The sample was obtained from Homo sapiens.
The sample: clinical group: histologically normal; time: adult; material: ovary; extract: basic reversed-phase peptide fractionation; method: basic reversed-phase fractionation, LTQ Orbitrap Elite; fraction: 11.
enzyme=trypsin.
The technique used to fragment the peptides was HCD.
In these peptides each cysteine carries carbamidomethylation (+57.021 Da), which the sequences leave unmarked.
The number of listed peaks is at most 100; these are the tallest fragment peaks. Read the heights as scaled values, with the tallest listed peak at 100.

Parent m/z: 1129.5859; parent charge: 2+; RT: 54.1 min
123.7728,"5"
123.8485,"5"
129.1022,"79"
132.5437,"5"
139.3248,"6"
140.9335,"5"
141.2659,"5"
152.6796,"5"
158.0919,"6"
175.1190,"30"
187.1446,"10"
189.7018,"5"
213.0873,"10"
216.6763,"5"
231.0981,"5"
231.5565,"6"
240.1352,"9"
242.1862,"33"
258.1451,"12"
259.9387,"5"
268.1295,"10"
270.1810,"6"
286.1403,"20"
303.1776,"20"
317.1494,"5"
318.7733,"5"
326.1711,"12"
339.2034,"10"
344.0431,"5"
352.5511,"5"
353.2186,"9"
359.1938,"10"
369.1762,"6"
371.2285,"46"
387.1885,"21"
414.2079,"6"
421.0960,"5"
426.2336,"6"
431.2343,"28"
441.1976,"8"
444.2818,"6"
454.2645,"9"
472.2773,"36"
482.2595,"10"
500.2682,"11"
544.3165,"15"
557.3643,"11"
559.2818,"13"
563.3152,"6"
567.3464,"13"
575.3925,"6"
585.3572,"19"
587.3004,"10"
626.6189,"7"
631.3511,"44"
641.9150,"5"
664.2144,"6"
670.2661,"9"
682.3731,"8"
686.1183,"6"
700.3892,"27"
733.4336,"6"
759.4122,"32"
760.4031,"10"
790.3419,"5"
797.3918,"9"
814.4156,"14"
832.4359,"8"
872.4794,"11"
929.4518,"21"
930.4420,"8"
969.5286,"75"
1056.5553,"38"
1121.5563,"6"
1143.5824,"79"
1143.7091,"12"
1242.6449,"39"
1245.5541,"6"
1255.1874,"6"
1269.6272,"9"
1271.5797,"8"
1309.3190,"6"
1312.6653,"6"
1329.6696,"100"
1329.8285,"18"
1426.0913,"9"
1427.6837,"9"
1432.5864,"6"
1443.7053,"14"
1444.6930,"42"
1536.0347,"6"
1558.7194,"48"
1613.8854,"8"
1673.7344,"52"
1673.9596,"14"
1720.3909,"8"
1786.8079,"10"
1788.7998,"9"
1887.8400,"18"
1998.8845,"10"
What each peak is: y1 175.12; y2 303.18; y3 431.23; y4 544.32; y5 631.35; y6 759.41; y7 872.48; y8 969.53; b2 242.19; b3 371.23; b4 472.28; b5 585.36; b6 700.39; b7 814.42; b8 929.45; y1-NH3 158.09; y3-NH3 414.21; y10-H2O 2+ 563.32; y12-NH3 1312.67; b3-H2O 353.22; b4-H2O 454.26; b5-H2O 567.35; b6-H2O 682.37; b7-NH3 797.39; a4 444.28; a5 557.36; internal PLQ 339.20; internal KET 359.19; internal SPLQ 426.23
What it could be:
* LKETIDNN(deam)SVSSPLQSLQQR [0.65]
* LKETIDN(deam)NSVSSPLQSLQQR [0.30]
Protein match: Eukaryotic translation initiation factor 3 subunit E (EIF3E, P60228) | Residues: 192-211 | Species: Homo sapiens | Precursor neutral mass: 2257.157 Da